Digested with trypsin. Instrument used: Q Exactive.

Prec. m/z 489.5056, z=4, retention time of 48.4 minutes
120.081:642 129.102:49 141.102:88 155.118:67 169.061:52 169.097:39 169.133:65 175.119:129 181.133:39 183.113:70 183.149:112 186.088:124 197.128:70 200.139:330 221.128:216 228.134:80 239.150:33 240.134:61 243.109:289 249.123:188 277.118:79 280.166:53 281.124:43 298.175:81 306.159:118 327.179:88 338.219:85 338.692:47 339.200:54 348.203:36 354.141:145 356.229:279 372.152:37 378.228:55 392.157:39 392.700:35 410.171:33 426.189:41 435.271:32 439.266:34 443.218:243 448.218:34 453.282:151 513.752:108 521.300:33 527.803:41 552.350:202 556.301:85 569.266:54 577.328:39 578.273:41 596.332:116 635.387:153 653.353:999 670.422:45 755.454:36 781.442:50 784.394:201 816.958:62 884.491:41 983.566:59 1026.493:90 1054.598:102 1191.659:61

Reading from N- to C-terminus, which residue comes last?
Arginine [R].

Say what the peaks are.
653.353 -> y5+; 120.081 -> b2-H2O++; 200.139 -> internal QV-CO; 243.109 -> internal GGQ; 356.229 -> b3+; 443.218 -> y3+; 221.128 -> internal TF-CO; 552.350 -> b5+; 784.394 -> y6+; 249.123 -> internal TF; 635.387 -> b6-H2O+; 453.282 -> b4+; 175.119 -> y1+; 186.088 -> internal GQ; 306.159 -> y2+; 513.752 -> y9++; 1026.493 -> y9+; 327.179 -> y5++; 338.219 -> b3-H2O+; 556.301 -> y4+; 298.175 -> internal PVT; 228.134 -> internal QV; 277.118 -> internal FE; 197.128 -> internal VP; 169.133 -> internal VP-CO; 240.134 -> b2-NH3+; 339.200 -> b3-NH3+; 569.266 -> y10-H2O++; 280.166 -> internal PVT-H2O; 578.273 -> y10++; 426.189 -> y3-NH3+; 372.152 -> internal EGGQ; 348.203 -> internal PIH; 392.700 -> y6++; 448.218 -> y7-NH3++; 239.150 -> b2-H2O+; 435.271 -> b4-H2O+

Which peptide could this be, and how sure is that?
1. KQVPVTFEGGQMPIHMR [confident, 99%]